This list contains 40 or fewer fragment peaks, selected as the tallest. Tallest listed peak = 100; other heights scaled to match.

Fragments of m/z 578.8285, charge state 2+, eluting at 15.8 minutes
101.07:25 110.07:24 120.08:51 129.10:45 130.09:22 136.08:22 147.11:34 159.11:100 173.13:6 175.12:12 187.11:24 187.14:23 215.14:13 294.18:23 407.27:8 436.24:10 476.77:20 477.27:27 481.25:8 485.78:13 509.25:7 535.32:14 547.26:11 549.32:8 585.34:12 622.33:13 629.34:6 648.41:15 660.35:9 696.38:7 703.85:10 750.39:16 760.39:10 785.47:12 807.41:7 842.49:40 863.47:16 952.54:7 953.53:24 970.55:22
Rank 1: SVQGHLQLFK (confidence 0.99)
Chemical formula: C53H85N15O14
Calculated monoisotopic mass: 1155.6400 Da
Precursor error: +2.1 ppm
Cleavages seen: 8 of 9
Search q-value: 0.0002
Precursor neutral mass: 1155.642 Da
Order not shown by the fragments: S1-V2
Explained peaks: 101.07 (imm. Q), 110.07 (imm. H), 120.08 (imm. F), 129.10 (y1-H2O), 130.09 (y1-NH3), 147.11 (y1), 159.11 (a2), 187.11 (b2), 294.18 (y2), 407.27 (y3), 477.27 (y8-NH3++), 481.25 (a5), 485.78 (y8++), 509.25 (b5), 535.32 (y4), 622.33 (b6), 648.41 (y5), 750.39 (b7), 785.47 (y6), 842.49 (y7), 863.47 (b8), 953.53 (y8-NH3), 970.55 (y8)

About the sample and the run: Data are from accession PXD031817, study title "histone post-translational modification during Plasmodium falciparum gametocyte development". Organism: Plasmodium falciparum 3D7. The study characterizes histone post-translational modifications in Plasmodium falciparum gametocytes across development. Histones were extracted from early (day 4, stage II), middle (day 8, stage III-IV) and late (day 12, stage V) gametocytes and analysed by mass spectrometry. Experimental condition: strain: 3D7; material: gametocytes; extract: acid-extracted histones, in-gel digest. The protease here was trypsin. Run on Q Exactive Plus.